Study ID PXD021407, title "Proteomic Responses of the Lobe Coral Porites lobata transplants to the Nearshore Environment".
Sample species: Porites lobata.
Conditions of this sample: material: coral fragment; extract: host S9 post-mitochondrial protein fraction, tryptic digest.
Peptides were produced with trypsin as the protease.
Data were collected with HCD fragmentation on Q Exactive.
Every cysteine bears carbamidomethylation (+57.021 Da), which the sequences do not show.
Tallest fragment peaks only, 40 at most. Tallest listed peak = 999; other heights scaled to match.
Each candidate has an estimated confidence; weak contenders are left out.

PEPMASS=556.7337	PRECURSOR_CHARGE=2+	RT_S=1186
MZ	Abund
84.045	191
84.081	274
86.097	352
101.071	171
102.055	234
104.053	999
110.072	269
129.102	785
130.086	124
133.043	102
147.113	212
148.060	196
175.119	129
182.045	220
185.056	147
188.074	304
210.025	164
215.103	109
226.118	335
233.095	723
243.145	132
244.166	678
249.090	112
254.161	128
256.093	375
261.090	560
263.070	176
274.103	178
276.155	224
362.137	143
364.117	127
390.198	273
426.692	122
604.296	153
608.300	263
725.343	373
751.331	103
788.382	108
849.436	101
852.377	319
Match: METM(+15.99)DVNKE (prob. 99%)
Modified residues: oxidation on M4
Mass error: +0.3 ppm
Intensity explained: 44%
Backbone bonds with an ion: 6 of 8
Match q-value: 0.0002
Protein's organism: Porites lobata
Neutral mass: 1111.453 Da
Peak labels:
imm E-H2O 84.045
imm K-NH3 84.081
imm E 102.055
imm M 104.053
y1 148.060
a2 233.095
b2 261.090
y2 276.155
b3 362.137
int. TM(+15.99)D 364.117
y3 390.198
y7++ 426.692
y5 604.296
y6 751.331
y7-CH4SO 788.382
y7 852.377